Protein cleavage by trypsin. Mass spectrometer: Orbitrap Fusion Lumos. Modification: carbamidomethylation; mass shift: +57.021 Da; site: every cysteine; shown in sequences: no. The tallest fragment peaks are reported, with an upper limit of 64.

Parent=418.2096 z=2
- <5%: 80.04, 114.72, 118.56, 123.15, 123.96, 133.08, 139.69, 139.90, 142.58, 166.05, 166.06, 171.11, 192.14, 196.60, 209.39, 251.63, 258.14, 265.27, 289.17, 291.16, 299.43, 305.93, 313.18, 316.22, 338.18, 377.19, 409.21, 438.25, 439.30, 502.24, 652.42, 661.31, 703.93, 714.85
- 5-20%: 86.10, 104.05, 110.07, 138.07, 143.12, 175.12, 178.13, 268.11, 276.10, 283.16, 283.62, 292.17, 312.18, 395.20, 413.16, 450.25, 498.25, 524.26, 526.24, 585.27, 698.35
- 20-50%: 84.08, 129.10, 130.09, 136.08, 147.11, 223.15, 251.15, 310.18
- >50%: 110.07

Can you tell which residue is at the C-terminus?
Lysine, K.

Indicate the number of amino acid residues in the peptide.
It has 7 residues.

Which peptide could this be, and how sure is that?
1) HLSGMYK (0.99)

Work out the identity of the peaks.
147.11 -> y1 | 310.18 -> y2 | 585.27 -> y5 | 698.35 -> y6 | 251.15 -> b2 | 338.18 -> b3 | 395.20 -> b4 | 526.24 -> b5 | 129.10 -> y1-H2O | 130.09 -> y1-NH3 | 292.17 -> y2-H2O | 377.19 -> b4-H2O | 223.15 -> a2 | 498.25 -> a5 | 409.21 -> prec-H2O^2+ | 258.14 -> internal-LSG | 276.10 -> internal-SGM | 84.08 -> imm. K-NH3 | 86.10 -> imm. L/I | 104.05 -> imm. M | 110.07 -> imm. H | 136.08 -> imm. Y